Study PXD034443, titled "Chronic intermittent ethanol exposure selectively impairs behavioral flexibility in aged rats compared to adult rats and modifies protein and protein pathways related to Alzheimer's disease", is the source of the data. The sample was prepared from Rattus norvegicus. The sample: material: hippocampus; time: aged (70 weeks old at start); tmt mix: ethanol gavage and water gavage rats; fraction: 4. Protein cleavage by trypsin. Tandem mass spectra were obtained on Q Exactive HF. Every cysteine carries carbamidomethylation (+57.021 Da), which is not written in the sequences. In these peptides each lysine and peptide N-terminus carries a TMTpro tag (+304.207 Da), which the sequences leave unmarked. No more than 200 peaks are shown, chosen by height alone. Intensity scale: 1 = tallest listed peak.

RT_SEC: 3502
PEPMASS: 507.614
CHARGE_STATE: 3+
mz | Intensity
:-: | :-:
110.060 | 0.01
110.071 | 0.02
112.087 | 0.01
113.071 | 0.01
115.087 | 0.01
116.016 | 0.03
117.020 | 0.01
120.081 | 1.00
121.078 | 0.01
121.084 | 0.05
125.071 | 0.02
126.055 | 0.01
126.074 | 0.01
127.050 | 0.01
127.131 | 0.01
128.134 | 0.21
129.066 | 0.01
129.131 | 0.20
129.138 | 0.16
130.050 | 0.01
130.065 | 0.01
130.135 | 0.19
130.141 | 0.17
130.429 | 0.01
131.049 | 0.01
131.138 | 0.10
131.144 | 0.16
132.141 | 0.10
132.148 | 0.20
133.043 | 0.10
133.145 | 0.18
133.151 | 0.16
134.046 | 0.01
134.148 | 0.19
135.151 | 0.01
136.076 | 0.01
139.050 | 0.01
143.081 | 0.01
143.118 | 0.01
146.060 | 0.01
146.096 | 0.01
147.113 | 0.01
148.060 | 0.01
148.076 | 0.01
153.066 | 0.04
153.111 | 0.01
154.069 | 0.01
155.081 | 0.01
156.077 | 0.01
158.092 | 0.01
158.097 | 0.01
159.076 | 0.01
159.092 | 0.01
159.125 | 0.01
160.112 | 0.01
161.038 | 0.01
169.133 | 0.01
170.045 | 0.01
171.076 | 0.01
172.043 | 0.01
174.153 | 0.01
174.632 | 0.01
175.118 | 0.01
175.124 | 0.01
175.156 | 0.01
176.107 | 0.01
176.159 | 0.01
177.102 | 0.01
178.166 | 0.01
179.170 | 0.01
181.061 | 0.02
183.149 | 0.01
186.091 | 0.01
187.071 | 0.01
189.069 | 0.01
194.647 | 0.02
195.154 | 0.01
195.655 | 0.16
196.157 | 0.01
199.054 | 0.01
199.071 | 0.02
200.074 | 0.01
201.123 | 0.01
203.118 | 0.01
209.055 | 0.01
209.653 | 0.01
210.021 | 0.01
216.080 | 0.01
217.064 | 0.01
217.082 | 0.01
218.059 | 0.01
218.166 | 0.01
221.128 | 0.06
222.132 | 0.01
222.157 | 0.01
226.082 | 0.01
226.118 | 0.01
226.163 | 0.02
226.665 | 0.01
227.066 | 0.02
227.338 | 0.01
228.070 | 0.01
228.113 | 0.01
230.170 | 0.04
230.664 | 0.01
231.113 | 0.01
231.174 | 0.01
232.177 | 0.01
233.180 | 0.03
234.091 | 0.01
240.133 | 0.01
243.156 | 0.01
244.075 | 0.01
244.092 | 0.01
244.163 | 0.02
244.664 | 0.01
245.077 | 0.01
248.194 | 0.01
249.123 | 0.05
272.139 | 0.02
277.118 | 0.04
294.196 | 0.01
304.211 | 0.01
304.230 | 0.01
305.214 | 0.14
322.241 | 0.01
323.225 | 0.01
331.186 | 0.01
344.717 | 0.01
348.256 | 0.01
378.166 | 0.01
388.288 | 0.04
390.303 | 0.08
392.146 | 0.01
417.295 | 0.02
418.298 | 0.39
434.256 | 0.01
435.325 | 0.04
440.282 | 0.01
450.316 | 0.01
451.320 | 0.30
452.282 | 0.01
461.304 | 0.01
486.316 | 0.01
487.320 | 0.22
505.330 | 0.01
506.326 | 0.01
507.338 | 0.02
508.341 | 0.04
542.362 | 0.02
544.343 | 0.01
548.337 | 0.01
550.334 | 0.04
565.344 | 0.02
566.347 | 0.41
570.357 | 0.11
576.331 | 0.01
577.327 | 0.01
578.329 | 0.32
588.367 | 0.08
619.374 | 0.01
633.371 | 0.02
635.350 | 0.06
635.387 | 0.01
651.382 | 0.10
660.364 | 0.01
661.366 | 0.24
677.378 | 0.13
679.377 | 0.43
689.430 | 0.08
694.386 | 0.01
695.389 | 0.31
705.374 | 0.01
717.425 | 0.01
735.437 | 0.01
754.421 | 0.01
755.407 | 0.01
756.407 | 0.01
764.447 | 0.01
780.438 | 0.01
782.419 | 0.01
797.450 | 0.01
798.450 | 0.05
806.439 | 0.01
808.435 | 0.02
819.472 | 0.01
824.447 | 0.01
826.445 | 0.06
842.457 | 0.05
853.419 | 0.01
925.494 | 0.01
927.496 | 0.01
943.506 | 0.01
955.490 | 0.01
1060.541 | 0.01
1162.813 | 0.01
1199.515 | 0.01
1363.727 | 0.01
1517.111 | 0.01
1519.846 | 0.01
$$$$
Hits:
* ICTFEDK, 99%
Calculated monoisotopic mass: 1519.8202 Da
Species: Rattus norvegicus
Neutral mass: 1519.820 Da
Residues the ladder does not order: none
Fragment annotation: 120.081 -> imm F | 121.084 -> imm F 13C | 127.131 -> reporter | 128.134 -> reporter | 129.131 -> reporter | 129.138 -> reporter | 130.135 -> reporter | 130.141 -> reporter | 131.138 -> reporter | 131.144 -> reporter | 132.141 -> reporter | 132.148 -> reporter | 133.043 -> imm C(cam) | 133.145 -> reporter | 133.151 -> reporter | 134.046 -> imm C(cam) 13C | 134.148 -> reporter | 135.151 -> reporter | 217.082 -> internal ED-CO | 221.128 -> internal TF-CO | 222.132 -> internal TF-CO 13C | 226.163 -> y1(2+) | 226.665 -> y1(2+) 13C | 227.066 -> internal ED-H2O | 228.070 -> internal ED-H2O 13C | 231.113 -> internal TF-H2O | 245.077 -> internal ED | 249.123 -> internal TF | 277.118 -> internal FE | 305.214 -> tag ion | 378.166 -> internal TFE | 390.303 -> a1 | 392.146 -> internal FED | 418.298 -> b1 | 451.320 -> y1 | 548.337 -> y2-H2O | 550.334 -> a2 | 566.347 -> y2 | 578.329 -> b2 | 651.382 -> a3 | 661.366 -> b3-H2O | 677.378 -> y3-H2O | 679.377 -> b3 | 695.389 -> y3 | 798.450 -> a4 | 808.435 -> b4-H2O | 824.447 -> y4-H2O | 826.445 -> b4 | 842.457 -> y4 | 925.494 -> y5-H2O | 927.496 -> a5 | 943.506 -> y5 | 955.490 -> b5